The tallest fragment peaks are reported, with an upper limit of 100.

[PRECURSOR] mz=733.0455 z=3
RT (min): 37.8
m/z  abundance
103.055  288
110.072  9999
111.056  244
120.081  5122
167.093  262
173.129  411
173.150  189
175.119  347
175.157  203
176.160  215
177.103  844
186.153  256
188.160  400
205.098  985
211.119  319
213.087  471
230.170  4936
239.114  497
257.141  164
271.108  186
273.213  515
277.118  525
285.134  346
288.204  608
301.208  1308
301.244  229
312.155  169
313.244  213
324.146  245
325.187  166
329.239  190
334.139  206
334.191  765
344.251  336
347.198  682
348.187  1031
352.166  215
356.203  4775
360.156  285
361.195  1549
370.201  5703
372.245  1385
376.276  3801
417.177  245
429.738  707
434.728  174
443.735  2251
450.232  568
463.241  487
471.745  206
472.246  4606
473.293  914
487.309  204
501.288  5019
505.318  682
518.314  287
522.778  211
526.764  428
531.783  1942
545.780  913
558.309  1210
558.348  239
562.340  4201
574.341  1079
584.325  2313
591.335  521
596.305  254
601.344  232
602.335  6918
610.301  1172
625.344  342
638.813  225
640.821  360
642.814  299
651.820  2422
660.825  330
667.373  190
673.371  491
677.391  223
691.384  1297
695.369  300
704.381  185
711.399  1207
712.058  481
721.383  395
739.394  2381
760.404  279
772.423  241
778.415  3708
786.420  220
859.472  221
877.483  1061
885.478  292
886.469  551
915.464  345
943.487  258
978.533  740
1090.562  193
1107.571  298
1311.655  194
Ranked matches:
#1 (tmt)-AAETHFGFETVSEGEK(tmt) (near certain)
Modified residues: a TMT 6/10/11-plex tag on the N-terminus and a TMT 6/10/11-plex tag on K16
Chemical formula: C92[13C]8H151N21[15N]2O32
Monoisotopic mass: 2196.1105 Da
Mass error: +1.9 ppm
Matched intensity: 78%
Annotated peaks: 110.072 [imm. H]; 120.081 [imm. F]; 177.103 [int(FG-CO)]; 205.098 [int(FG)]; 211.119 [int(TH-CO)]; 230.170 [cleaved tag]; 239.114 [int(TH)]; 257.141 [int(HF-CO)]; 273.213 [a1]; 277.118 [int(FE)]; 285.134 [int(HF)]; 301.208 [b1]; 334.139 [int(GFE)]; 344.251 [a2]; 352.166 [int(FGF)]; 361.195 [b5-H2O 2+]; 370.201 [b5 2+]; 372.245 [b2]; 376.276 [y1]; 434.728 [b6-H2O 2+]; 443.735 [b6 2+]; 463.241 [b7-H2O 2+]; 472.246 [b7 2+]; 473.293 [a3]; 487.309 [y2-H2O]; 501.288 [b3]; 505.318 [y2]; 545.780 [b8 2+]; 562.340 [y3]; 574.341 [a4]; 584.325 [b4-H2O]; 602.335 [b4]; 610.301 [b9 2+]; 651.820 [b10-H2O 2+]; 660.825 [b10 2+]; 673.371 [y4-H2O]; 691.384 [y4]; 711.399 [a5]; 721.383 [b5-H2O]; 739.394 [b5]; 760.404 [y5-H2O]; 778.415 [y5]; 859.472 [y6-H2O]; 877.483 [y6]; 886.469 [b6]; 943.487 [b7]; 978.533 [y7]; 1090.562 [b8]; 1107.571 [y8]; 1311.655 [y10]

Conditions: Biological source: Mus musculus. The sample: strain: C57BL/6 background; material: tibialis anterior muscle; health: mixed: healthy and Duchenne muscular dystrophy models; time: 80 weeks of age; multiplexed genotypes: wild type, mdx, mdx52 (3 mice each); fraction: IEF fraction 48. Protease used: trypsin. Instrument: Q Exactive (fragmentation by HCD).